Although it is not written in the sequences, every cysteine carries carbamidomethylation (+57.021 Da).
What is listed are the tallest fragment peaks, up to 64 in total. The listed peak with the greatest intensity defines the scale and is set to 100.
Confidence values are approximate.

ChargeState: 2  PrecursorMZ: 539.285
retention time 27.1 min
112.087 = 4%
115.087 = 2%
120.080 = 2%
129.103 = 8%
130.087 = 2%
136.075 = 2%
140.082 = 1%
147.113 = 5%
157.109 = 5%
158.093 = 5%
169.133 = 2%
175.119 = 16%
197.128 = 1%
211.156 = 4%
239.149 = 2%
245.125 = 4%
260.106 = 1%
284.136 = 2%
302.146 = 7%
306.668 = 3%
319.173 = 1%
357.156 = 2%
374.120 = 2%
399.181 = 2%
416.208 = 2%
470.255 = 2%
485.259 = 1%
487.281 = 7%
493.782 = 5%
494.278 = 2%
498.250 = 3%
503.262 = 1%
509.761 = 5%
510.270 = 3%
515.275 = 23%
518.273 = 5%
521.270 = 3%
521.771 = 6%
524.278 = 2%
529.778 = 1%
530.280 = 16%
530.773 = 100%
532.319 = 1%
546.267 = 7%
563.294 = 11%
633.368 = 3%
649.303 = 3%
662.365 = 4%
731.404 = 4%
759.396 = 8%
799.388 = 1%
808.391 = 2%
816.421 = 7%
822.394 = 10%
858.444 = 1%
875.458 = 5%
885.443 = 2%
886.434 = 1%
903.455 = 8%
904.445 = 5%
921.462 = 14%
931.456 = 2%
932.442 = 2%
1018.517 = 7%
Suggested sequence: RVCVPFGSR
Probability: 99%
Competing matches: none in contention
Explained intensity: 75%
Backbone bonds with an ion: 8 of 8
Neutral mass: 1076.555 Da
Residues the ladder does not order: none
Interpreted peaks: 175.119 y(1); 319.173 y(3); 563.294 y(5); 662.365 y(6); 822.394 y(7); 921.462 y(8); 416.208 b(3); 515.275 b(4); 306.668 b(5)++; 759.396 b(6); 816.421 b(7); 903.455 b(8); 157.109 y(1)-H2O; 158.093 y(1)-NH3; 245.125 y(2)-NH3; 302.146 y(3)-NH3; 546.267 y(5)-NH3; 239.149 b(2)-NH3; 399.181 b(3)-NH3; 498.250 b(4)-NH3; 799.388 b(7)-NH3; 885.443 b(8)-H2O; 487.281 a(4); 731.404 a(6); 875.458 a(8); 530.280 prec-H2O++; 530.773 prec-NH3++; 169.133 internal VP-CO; 197.128 internal VP; 260.106 internal VC; 112.087 imm R-NH3; 120.080 imm F

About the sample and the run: Conditions of this sample: run type: standard. Ion dissociation was performed by HCD. Material: synthetic peptides.